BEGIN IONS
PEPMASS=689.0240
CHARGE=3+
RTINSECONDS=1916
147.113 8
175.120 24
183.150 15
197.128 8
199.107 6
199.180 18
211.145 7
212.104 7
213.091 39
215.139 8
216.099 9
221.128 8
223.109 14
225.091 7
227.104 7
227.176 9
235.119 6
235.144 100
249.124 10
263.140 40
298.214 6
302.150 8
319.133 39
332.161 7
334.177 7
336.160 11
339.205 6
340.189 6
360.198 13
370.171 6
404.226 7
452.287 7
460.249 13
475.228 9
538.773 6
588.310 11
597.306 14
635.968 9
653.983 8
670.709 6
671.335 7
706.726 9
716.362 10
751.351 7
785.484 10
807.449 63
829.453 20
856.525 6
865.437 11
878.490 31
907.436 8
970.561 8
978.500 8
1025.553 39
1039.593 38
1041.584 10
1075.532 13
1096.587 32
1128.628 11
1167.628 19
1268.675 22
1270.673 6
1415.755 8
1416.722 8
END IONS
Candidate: YVASQTFTAAFAPLHGLDR, probability 99%
PTMs: none; Chemical formula: C95H141N25O27; Precursor error: +3.5 ppm; Intensity explained: 49%; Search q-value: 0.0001; Protein match: 1,3-beta-glucan synthase component FKS1 (FKS1, P38631); Species: Saccharomyces cerevisiae; Measured neutral mass: 2064.050 Da; Residues whose order the peaks leave open: Y1-V2, S4-T6, P13-L14, G16-D18
What each peak is: 235.144 = a2, 807.449 = y7, 263.140 = b2, 1025.553 = y9, 1096.587 = y10, 878.490 = y8, 175.120 = y1, 1268.675 = y12, 1167.628 = y11, 183.150 = PL-CO internal, 597.306 = y5, 460.249 = y4, 249.124 = TF internal, 216.099 = SQ internal, 221.128 = TF-CO internal, 1415.755 = y13, 404.226 = y7++, 334.177 = b3, 211.145 = PL internal

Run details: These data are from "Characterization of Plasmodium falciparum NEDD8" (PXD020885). The specimen is from Saccharomyces cerevisiae. Experimental condition: strain: BY4741; material: anti-HA immunoprecipitate of cell lysate; genotype: wild type; treatment: anti-HA immunoprecipitation; medium: YPD; extract: in-gel tryptic digest. The protease here was trypsin. Fragmentation was carried out by HCD, with Q Exactive HF as the instrument.